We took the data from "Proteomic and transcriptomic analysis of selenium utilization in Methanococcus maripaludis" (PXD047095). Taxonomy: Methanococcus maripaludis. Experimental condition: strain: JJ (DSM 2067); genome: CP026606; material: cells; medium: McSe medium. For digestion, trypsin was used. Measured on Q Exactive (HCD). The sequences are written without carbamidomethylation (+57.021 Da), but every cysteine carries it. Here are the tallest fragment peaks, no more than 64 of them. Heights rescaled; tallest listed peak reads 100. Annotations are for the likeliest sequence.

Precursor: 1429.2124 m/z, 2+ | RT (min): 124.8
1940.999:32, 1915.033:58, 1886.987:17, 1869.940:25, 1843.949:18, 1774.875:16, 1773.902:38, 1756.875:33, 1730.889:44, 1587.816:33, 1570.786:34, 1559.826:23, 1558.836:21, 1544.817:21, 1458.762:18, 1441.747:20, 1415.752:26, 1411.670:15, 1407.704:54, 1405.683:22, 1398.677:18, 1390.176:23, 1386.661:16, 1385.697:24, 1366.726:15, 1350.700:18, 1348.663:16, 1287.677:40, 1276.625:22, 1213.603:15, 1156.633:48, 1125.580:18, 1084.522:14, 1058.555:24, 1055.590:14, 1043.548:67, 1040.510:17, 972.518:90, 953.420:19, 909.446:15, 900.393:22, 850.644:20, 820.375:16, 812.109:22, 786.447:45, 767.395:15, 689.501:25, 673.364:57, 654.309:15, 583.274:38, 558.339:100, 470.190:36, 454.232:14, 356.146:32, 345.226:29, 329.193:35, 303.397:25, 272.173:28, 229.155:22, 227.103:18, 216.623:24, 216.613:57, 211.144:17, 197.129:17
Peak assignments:
345.226,y3
558.339,y5
673.364,y6
786.447,y7
972.518,y9
1043.548,y10
1156.633,y11
1287.677,y12
1458.762,y13
1587.816,y14
1773.902,y15
1886.987,y16
900.393,b8
1084.522,b10
1441.747,y13-NH3
1570.786,y14-NH3
1756.875,y15-NH3
1869.940,y16-NH3
1940.999,y17-NH3
1213.603,y21-NH3++
953.420,b9-H2O
227.103,int. PE
356.146,int. PEE
470.190,int. PEEN
583.274,int. PEENI
654.309,int. PEENIA
Top candidate: DTTPEENIALWEK(+43.01)MLAGELDNVAVR
Match probability: 90%
Modified residues: carbamylation on K13; Chemical formula: C123H197N33O43S; Monoisotopic mass: 2856.3964 Da; Bond coverage: 13 of 24; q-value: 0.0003; Protein match: Glutamate--tRNA ligase (gltX, Q6LYI0); Location: 209-233; Protein's organism: Methanococcus maripaludis; Neutral mass: 2856.410 Da; Order not shown by the fragments: D1-I8, G17-E18, N21-V22, A23-R25